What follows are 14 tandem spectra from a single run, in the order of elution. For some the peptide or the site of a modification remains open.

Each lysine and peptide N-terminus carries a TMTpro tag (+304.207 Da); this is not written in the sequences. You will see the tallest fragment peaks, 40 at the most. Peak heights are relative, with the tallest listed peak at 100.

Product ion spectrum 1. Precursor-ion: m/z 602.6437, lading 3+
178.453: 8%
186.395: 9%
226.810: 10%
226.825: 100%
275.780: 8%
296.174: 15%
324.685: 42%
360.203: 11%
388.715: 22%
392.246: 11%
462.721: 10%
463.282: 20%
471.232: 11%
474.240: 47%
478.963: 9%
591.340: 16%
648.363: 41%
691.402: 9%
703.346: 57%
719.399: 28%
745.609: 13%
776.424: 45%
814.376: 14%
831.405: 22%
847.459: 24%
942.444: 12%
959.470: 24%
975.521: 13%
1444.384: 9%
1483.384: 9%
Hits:
#1 SAQGAGAQQTQGGGQR, confident, 99%
Mods: only the fixed ones | Theoretical neutral mass: 1804.9101 Da | Backbone bonds with an ion: 11 of 15 | Protein: ATP-dependent RNA helicase (rhlB, Q6MHS8) | Protein positions: 463-478 | Taxon: Bdellovibrio bacteriovorus
Interpreted peaks: y3 360.203, b1 392.246, b2 463.282, y9-H2O 2+ 471.232, y5 474.240, b3 591.340, b4 648.363, a5 691.402, y7 703.346, b5 719.399, b6 776.424, y8-NH3 814.376, y8 831.405, b7 847.459, y9-NH3 942.444, y9 959.470, b8 975.521

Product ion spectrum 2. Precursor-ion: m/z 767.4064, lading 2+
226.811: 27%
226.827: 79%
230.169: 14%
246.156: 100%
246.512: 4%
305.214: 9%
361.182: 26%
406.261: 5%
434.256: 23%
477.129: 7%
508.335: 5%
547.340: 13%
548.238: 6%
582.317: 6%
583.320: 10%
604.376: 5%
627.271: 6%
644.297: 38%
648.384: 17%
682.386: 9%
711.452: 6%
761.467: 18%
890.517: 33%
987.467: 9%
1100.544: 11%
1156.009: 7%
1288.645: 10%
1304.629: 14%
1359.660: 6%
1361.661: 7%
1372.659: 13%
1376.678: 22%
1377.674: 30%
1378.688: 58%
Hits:
#1 EITLEPADN[Deamidated]AR, confident, 99%
Mods: deamidation on N9 | Theoretical neutral mass: 1532.8007 Da | Backbone bonds with an ion: 7 of 10
Interpreted peaks: y2 246.156, tag ion 305.214, y3 361.182, a1 406.261, b1 434.256, b2 547.340, y6-NH3 627.271, y6 644.297, b3 648.384, b4 761.467, b5 890.517, y9 987.467, y10 1100.544, b9 1288.645

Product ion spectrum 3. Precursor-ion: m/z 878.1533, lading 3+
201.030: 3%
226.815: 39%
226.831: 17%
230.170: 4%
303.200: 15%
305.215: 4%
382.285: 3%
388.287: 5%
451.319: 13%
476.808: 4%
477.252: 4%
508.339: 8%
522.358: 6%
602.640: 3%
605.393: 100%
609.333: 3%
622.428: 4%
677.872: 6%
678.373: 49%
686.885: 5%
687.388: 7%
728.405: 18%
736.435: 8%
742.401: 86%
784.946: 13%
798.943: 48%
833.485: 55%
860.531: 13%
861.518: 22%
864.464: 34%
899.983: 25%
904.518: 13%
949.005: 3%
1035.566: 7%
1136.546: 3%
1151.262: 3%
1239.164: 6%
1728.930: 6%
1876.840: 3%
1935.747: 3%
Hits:
#1 KGGTGGSSDQIMAPMPGK via the M+1 peak, fairly confident, 95%
Mods: only the fixed ones | Theoretical neutral mass: 2630.4342 Da | Backbone bonds with an ion: 10 of 17 | Protein: Probable acyl-CoA carboxylase alpha chain protein (Bd3577, Q6MHG8) | Protein positions: 45-62 | Taxon: Bdellovibrio bacteriovorus
Interpreted peaks: y3 2+ 303.200, tag ion 305.215, y1 451.319, b4 2+ 476.808, y2 508.339, y3 605.393, b9 2+ 678.373, y4 736.435, b10 2+ 742.401, b11 2+ 798.943, y5 833.485, b12 2+ 864.464, b13 2+ 899.983, y6 904.518, y7 1035.566

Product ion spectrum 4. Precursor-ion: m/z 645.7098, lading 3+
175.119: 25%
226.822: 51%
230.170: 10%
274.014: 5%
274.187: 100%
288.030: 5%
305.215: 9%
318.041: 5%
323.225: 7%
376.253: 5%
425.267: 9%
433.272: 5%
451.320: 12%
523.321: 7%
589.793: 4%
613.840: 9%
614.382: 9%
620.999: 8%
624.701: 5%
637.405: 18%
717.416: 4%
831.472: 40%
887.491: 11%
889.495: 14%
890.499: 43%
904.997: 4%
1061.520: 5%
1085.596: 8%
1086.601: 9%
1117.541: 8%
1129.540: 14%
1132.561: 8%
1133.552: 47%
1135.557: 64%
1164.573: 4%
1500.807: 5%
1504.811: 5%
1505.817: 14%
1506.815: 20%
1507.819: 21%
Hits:
#1 AFLGRPVTGQTLDVR via the M+1 peak, leaning, 65%
#2 something else, doubtful, 35%
Interpreted peaks: y1 175.119, y2 274.187, tag ion 305.215, b1 376.253, b5 2+ 425.267, b2 523.321, y10 1085.596, y10 isotope 1086.601

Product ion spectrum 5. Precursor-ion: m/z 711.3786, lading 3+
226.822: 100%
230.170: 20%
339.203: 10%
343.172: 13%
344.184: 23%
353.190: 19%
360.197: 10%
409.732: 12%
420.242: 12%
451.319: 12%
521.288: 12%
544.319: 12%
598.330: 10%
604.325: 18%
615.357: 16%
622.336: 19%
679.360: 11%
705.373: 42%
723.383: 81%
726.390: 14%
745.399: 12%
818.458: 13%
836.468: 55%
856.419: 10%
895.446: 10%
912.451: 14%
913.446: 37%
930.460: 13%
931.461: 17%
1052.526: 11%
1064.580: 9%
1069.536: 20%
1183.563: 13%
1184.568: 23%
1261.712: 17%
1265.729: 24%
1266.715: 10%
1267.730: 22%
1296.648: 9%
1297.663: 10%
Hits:
#1 DTTTIIDGVGEE[Dehydrated]AAIQGR, tentative, 55%
#2 DTTTIID[Dehydrated]GVGEEAAIQGR, doubtful, 15%
#3 DTTTIIDGVGE[Dehydrated]EAAIQGR, doubtful, 10%
#4 something else, doubtful, 20%
The doubt is over which residue is modified.
Interpreted peaks under the best match: y3-NH3 343.172, y3 360.197, b1 420.242, b2 521.288, y5 544.319, y6-NH3 598.330, b3-H2O 604.325, y6 615.357, b3 622.336, y14 2+ 705.373, b4 723.383, y7 726.390, b5-H2O 818.458, b5 836.468, y9 912.451, b7 1064.580, y12 1183.563, y13 1296.648

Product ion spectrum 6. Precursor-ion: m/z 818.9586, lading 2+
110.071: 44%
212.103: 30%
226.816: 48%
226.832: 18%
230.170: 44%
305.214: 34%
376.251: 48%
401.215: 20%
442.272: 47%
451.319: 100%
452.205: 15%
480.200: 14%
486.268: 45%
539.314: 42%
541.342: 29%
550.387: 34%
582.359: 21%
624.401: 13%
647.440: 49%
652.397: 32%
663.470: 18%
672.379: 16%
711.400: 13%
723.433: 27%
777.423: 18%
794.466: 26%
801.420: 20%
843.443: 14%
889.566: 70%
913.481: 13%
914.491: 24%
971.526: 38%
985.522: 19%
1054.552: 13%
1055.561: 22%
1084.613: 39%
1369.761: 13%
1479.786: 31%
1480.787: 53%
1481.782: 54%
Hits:
#1 AYIAAMEMK via the M+1 peak, confident, 99%
Mods: only the fixed ones | Theoretical neutral mass: 1634.9021 Da | Backbone bonds with an ion: 8 of 8
Interpreted peaks: tag ion 305.214, b1 376.251, y1 451.319, b2 539.314, y2 582.359, a3 624.401, b3 652.397, y3 711.400, b4 723.433, b5 794.466, y5 913.481, y5 isotope 914.491, b7 1054.552, b7 isotope 1055.561

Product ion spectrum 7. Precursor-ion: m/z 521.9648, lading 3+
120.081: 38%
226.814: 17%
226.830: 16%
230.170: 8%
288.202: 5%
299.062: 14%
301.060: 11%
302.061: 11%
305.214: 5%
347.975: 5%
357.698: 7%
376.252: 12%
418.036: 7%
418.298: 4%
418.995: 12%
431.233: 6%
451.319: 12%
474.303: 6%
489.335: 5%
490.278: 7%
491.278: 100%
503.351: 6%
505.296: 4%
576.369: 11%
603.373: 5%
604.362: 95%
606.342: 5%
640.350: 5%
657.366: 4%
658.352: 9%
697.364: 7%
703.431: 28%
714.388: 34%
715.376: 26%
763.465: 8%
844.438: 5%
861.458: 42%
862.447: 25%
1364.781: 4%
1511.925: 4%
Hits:
#1 ADLVFGS[Dehydrated]NSVLR, fairly confident, 85%
#2 something else, doubtful, 15%
Mods: dehydration on S7 | Theoretical neutral mass: 1562.8741 Da | Backbone bonds with an ion: 8 of 11
Interpreted peaks: immonium F 120.081, y2 288.202, tag ion 305.214, y7 2+ 357.698, b1 376.252, y8 2+ 431.233, y4 474.303, b2 491.278, a3 576.369, b3 604.362, y6 657.366, y7-NH3 697.364, b4 703.431, y7 714.388, y8-NH3 844.438, y8 861.458

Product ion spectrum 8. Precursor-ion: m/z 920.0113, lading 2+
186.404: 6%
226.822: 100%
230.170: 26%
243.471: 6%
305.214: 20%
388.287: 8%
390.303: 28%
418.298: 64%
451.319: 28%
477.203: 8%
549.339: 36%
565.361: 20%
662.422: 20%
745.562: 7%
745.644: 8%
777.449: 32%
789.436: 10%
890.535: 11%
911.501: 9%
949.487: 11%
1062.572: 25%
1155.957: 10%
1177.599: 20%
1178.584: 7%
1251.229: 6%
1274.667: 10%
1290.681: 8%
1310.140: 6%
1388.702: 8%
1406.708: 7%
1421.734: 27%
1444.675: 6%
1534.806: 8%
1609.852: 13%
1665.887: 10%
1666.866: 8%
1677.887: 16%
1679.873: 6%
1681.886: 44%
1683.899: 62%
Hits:
#1 IMIDLD[Dehydrated]GTENK, fairly confident, 85%
#2 something else, doubtful, 15%
Mods: dehydration on D6 | Theoretical neutral mass: 1838.0105 Da | Backbone bonds with an ion: 7 of 10
Interpreted peaks: tag ion 305.214, a1 390.303, b1 418.298, y1 451.319, b2 549.339, y2 565.361, b3 662.422, b4 777.449, b5 890.535, prec-NH3 2+ 911.501, y6 949.487, y7 1062.572, y8 1177.599, b9 1274.667, y9 1290.681, b10 1388.702, y10 1421.734

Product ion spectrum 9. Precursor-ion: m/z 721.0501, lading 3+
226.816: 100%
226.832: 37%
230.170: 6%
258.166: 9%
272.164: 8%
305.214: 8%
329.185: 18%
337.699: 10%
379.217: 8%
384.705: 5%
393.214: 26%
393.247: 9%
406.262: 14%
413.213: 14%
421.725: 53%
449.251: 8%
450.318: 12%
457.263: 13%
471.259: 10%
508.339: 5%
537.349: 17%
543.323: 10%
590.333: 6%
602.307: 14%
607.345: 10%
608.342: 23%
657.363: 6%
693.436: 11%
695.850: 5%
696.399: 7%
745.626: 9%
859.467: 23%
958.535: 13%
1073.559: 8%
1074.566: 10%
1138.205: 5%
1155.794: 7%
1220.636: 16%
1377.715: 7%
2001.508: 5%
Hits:
#1 THNQGVFDVYTPD[Dehydrated]ILR, tentative, 50%
#2 THNQGVFDVYT[Dehydrated]PDILR, doubtful, 35%
#3 something else, doubtful, 15%
The doubt is over which residue is modified.
Interpreted peaks under the best match: b2 2+ 272.164, tag ion 305.214, b3 2+ 329.185, b4-NH3 2+ 384.705, b4 2+ 393.214, b1 406.262, b5-NH3 2+ 413.213, b5 2+ 421.725, b6 2+ 471.259, b2 543.323, b8 2+ 602.307, b3 657.363, y6 696.399, y7 859.467, y8 958.535, y9 1073.559, y9 isotope 1074.566, y10 1220.636

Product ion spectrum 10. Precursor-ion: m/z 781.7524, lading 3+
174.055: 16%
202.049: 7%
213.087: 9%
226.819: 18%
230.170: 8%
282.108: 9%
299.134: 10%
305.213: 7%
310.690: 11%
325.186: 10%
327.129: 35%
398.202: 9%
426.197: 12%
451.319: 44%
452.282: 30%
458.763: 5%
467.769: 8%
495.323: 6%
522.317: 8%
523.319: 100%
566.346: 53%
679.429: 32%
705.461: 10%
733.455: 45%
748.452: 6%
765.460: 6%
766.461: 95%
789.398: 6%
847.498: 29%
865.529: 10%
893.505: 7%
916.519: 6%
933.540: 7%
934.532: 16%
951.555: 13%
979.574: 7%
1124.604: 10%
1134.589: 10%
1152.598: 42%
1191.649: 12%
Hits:
#1 FAPLNSW[Dioxidation]PDNVSLDK, fairly confident, 90%
Mods: dioxidation on W7 | Theoretical neutral mass: 2342.2404 Da | Backbone bonds with an ion: 12 of 14
Interpreted peaks: PD internal 213.087, tag ion 305.213, PLN internal 325.186, PDN internal 327.129, PDNV internal 426.197, y1 451.319, b1 452.282, a2 495.323, b2 523.319, y2 566.346, y3 679.429, a4 705.461, b4 733.455, y4-H2O 748.452, y4 766.461, b5 847.498, y5 865.529, b6-H2O 916.519, b6 934.532, y6 979.574, a7 1124.604, b7-H2O 1134.589, b7 1152.598, y8 1191.649

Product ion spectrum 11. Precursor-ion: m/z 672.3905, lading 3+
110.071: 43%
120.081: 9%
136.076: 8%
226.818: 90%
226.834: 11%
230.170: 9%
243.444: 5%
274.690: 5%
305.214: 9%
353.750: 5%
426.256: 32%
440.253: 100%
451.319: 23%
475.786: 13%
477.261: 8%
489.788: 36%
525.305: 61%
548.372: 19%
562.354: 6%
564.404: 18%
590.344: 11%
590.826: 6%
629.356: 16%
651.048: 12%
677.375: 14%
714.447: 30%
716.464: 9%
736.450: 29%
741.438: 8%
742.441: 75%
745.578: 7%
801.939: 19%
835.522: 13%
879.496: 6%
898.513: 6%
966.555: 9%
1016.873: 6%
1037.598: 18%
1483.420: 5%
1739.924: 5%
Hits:
#1 LD[Dehydrated]NLHVAMVGDLK, fairly confident, 85%
#2 something else, doubtful, 15%
Mods: dehydration on D2 | Theoretical neutral mass: 2014.1531 Da | Backbone bonds with an ion: 9 of 12
Interpreted peaks: immonium H 110.071, tag ion 305.214, b5 2+ 440.253, y1 451.319, b6 2+ 489.788, b7 2+ 525.305, y2 564.404, b8 2+ 590.826, b3 629.356, a4 714.447, y4 736.450, b4 742.441, y5 835.522, b5 879.496, y6 966.555, y7 1037.598

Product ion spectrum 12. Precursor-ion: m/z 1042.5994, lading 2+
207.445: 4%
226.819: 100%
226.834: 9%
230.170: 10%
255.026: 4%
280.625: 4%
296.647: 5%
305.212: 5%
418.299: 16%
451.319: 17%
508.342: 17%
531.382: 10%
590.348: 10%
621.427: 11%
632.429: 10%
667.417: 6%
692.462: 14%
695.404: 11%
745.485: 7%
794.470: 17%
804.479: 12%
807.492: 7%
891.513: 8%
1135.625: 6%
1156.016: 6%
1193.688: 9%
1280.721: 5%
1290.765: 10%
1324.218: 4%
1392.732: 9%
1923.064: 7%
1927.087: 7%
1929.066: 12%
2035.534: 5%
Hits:
#1 LLTGDSPFAAN[Deamidated]ALGK, confident, 99%
Mods: deamidation on N11 | Theoretical neutral mass: 2083.1811 Da | Backbone bonds with an ion: 11 of 14
Interpreted peaks: b1 418.299, y1 451.319, y2 508.342, b2 531.382, y3 621.427, b3 632.429, y4 692.462, b5 804.479, y5 807.492, b6 891.513, b8 1135.625, y9 1193.688, y10 1280.721, b11 1392.732

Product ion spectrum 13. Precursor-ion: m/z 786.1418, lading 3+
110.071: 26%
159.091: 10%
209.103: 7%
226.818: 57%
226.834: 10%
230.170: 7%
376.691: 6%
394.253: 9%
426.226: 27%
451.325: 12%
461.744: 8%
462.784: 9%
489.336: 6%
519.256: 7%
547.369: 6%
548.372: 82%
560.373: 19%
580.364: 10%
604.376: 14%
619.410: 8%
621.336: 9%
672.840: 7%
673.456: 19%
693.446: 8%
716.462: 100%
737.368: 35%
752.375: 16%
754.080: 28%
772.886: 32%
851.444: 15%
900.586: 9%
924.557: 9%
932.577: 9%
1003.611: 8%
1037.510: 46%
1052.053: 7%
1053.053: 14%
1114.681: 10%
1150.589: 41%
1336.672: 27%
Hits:
#1 ALAINLVDPAAAGT[Dehydrated]VIEK, tentative, 40%
#2 something else, tentative, 60%
Interpreted peaks: y1 451.325, b2 489.336, b3 560.373, y2 580.364, b4 673.456, y3 693.446, b6 900.586, y6 932.577, y7 1003.611, b8 1114.681

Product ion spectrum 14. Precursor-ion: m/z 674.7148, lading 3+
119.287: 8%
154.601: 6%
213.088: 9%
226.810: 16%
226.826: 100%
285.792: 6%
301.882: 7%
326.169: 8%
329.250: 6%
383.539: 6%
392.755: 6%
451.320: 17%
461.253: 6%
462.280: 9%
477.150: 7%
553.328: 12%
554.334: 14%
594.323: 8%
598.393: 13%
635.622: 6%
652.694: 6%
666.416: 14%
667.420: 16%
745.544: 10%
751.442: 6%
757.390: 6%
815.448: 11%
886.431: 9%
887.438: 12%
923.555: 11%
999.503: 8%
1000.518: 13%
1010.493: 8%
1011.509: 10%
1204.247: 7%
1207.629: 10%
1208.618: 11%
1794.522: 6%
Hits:
#1 GMTYELVPDLFK via the M+1 peak, confident, 99%
Mods: only the fixed ones | Theoretical neutral mass: 2020.1200 Da | Backbone bonds with an ion: 6 of 11 | Protein: Uncharacterized protein (Bd3759, Q6MH06) | Protein positions: 342-353 | Taxon: Bdellovibrio bacteriovorus
Interpreted peaks: y1 451.320, y5 2+ 462.280, b3 594.323, y2 598.393, b4 757.390, b5 886.431, b5 isotope 887.438, y5 923.555

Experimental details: Digested with trypsin. Tandem mass spectra were obtained on Orbitrap Fusion Lumos.